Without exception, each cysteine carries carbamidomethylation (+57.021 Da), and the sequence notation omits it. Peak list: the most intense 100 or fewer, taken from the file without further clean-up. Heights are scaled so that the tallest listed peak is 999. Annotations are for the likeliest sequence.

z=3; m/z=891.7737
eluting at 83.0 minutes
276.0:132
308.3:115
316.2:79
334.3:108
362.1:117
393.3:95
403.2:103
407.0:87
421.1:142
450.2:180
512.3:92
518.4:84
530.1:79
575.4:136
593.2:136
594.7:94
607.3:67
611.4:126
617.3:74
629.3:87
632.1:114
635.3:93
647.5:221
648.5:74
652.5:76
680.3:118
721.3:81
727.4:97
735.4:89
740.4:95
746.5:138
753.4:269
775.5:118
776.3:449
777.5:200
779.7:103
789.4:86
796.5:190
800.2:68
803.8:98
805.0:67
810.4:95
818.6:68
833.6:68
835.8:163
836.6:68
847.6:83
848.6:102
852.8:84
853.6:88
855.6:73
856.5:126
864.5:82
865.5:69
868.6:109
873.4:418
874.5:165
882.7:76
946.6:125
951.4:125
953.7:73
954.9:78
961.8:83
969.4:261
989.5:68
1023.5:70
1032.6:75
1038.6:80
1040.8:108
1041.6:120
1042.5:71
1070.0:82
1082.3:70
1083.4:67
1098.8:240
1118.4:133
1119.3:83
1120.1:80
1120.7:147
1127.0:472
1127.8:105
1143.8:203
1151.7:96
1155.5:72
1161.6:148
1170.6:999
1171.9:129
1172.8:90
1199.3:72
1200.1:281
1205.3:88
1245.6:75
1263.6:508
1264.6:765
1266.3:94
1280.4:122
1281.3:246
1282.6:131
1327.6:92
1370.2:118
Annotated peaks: 276.0 y2, 316.2 b3-H2O, 403.2 b4-H2O, 421.1 b4, 450.2 a5, 593.2 b6, 629.3 y5-H2O, 680.3 b7, 776.3 y6, 777.5 y6 13C, 796.5 y13++, 969.4 b10, 1082.3 b11, 1098.8 y19++, 1127.0 y20++, 1170.6 y21++, 1245.6 y10-H2O, 1263.6 y10, 1264.6 b23++ or b13-H2O, 1282.6 b13
Top candidate: IGYSGDSSSDISLKPLNYEQKDEK
Match probability: 99%
Monoisotopic mass: 2672.2817 Da
Precursor mass error: +6.6 ppm
Explained intensity: 38%
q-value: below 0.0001
Species: Escherichia coli
Observed mass: 2672.299 Da
Residues the ladder does not order: I1-Y3, S8-D10, S12-L13, P15-Y18, E19-D22, E23-K24

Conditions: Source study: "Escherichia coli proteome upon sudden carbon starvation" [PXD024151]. organism=Escherichia coli. The study compares the proteome of Escherichia coli in exponential growth in LB with cells that were suddenly shifted to carbon-free M9 salts for 4 hours. Each condition has two biological replicates, analysed label-free. Sample conditions: material: cells. For digestion, trypsin was used. MS2 spectra: CID, acquired on LTQ Orbitrap Elite. MS2 resolution: low (0.5 m/z tolerance).